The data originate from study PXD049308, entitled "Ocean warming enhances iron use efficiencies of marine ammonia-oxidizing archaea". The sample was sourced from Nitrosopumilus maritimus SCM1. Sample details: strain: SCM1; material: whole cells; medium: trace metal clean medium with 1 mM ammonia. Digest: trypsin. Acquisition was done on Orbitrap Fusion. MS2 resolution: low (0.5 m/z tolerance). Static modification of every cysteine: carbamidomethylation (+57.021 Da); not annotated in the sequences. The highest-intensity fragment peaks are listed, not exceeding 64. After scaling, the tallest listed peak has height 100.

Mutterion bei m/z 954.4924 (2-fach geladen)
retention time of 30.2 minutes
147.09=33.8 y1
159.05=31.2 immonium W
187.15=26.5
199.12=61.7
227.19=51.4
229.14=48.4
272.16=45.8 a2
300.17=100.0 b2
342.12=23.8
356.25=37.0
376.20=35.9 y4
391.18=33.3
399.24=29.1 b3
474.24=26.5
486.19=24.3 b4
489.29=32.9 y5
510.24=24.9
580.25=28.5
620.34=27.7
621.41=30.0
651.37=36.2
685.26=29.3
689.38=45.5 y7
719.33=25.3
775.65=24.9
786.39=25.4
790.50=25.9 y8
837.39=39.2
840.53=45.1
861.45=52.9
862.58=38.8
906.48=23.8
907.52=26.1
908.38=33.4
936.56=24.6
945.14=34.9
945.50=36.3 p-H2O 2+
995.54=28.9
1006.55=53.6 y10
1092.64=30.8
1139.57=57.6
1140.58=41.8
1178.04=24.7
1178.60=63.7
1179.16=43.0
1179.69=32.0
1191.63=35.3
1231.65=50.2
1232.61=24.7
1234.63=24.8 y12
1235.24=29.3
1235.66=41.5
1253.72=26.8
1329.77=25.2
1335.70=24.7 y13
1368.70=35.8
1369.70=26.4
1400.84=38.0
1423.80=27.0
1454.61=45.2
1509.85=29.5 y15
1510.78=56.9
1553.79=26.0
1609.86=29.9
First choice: LWVSSTNNSETLSLAGTK
Est. probability: 99%
Other possibilities: n/a
Mods: none | Precursor error: +3.5 ppm | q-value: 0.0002 | From protein: Aminotransferase class-III (Nmar_0148, A9A1S7) | Residues: 284-301 | Protein's organism: Nitrosopumilus maritimus | Neutral mass: 1906.970 Da | Order not shown by the fragments: L1-W2, S9-E10, L12-S13, A15-T17